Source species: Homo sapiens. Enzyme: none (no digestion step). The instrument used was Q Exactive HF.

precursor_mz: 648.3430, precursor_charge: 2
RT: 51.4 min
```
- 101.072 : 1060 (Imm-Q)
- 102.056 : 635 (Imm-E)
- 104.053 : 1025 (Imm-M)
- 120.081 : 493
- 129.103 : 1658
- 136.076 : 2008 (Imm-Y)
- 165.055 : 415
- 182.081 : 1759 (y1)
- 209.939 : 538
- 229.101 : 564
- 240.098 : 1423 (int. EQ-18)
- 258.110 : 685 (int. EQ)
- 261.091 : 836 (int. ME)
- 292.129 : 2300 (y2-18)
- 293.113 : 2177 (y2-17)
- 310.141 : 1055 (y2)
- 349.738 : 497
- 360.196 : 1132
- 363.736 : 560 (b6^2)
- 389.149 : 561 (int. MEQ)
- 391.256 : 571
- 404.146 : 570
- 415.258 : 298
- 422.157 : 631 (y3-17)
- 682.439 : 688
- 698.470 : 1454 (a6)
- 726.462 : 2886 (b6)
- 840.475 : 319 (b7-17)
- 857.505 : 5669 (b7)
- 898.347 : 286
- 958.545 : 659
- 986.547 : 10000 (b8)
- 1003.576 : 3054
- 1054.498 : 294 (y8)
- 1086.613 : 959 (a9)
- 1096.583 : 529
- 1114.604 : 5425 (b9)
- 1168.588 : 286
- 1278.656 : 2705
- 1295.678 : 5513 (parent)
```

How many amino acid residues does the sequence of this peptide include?
A total of 10 residues.

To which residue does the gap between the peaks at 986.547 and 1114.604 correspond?
With a residue mass of 128.059, glutamine (Q) matches the gap of 128.057.

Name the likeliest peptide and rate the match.
KLRNTIMEQY - 99%

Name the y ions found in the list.
y1, y2 and y8.